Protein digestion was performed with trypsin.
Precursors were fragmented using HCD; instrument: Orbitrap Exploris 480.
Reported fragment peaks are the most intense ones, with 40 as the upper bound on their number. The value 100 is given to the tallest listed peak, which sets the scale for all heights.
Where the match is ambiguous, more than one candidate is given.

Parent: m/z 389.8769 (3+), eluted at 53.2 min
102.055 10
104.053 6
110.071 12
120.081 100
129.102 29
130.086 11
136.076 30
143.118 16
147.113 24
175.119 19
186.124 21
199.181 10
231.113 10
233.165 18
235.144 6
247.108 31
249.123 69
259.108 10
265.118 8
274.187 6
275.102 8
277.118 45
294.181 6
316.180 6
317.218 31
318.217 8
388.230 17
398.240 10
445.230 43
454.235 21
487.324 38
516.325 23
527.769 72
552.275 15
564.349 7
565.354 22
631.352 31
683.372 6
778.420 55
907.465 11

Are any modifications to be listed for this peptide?
Modifications to report: none.

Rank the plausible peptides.
IFEFDKNVR
Estimated confidence: 99%

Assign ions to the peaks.
102.055 (immonium E) | 120.081 (immonium F) | 175.119 (y1) | 233.165 (a2) | 249.123 (internal-FE-CO) | 259.108 (internal-FE-H2O) | 274.187 (y2) | 277.118 (internal-FE) | 316.180 (y5^2) | 388.230 (y3) | 445.230 (y7-H2O^2) | 454.235 (y7^2) | 516.325 (y4) | 527.769 (y8^2) | 631.352 (y5) | 778.420 (y6) | 907.465 (y7)

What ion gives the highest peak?
The annotation at m/z 120.081 is immonium F, which stands for the immonium ion of phenylalanine.